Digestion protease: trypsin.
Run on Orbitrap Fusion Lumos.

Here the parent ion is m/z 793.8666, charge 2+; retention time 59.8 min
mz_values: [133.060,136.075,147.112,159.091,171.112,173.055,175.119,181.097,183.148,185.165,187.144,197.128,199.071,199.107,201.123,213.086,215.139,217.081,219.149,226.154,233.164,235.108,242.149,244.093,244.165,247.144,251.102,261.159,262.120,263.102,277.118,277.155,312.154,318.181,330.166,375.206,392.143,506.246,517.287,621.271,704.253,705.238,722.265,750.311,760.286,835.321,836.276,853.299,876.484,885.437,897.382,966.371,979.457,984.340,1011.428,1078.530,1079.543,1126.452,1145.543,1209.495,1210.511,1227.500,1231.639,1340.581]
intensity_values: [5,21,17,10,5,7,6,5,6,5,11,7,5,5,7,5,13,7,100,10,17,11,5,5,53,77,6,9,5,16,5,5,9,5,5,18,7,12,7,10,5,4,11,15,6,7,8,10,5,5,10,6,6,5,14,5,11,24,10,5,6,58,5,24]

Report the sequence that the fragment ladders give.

For the precursor at m/z 793.8666 in charge state 2+, the neutral mass is 1585.719 Da.

y ladder, starting at 19.018 for water plus a proton, read from the C-terminus:
y1 147.112: +128.094 = K
y2 244.165: +97.053 = P
y3 375.206: +131.041 = M
y4 506.246: +131.040 = M
y5 621.271: +115.025 = D
y6 750.311: +129.040 = E
y7 897.382: +147.071 = F
y8 1011.428: +114.046 = N
y9 1126.452: +115.024 = D
y10 1227.500: +101.048 = T
y11 1340.581: +113.081 = L/I
Mass difference, last y ion to MH+: 246.14 = possibly F + V

Sequence with mass gaps: [gap 246.14]LTDNFEDMMPK. I and L are not distinguished.

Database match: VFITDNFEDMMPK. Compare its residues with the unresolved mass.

Gap 246.14 -> VF (246.137)
Calculated mass 1585.716 Da; observed 1585.719 Da.

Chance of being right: 0.99
Peak annotations: 147.11 [y1]; 187.14 [IT-CO internal]; 197.13 [IT-H2O internal]; 199.07 [TD-H2O internal]; 215.14 [IT internal]; 217.08 [TD internal]; 219.15 [a2]; 226.15 [y2-H2O]; 233.16 [FI-CO internal]; 244.17 [y2]; 247.14 [b2]; 261.16 [FI internal]; 262.12 [NF internal]; 277.12 [FE internal]; 312.15 [ITD-H2O internal]; 330.17 [ITD internal]; 375.21 [y3]; 392.14 [FED internal]; 506.25 [y4]; 621.27 [y5]; 750.31 [y6]; 897.38 [y7]; 1011.43 [y8]; 1126.45 [y9]; 1209.50 [y10-H2O]; 1227.50 [y10]; 1340.58 [y11]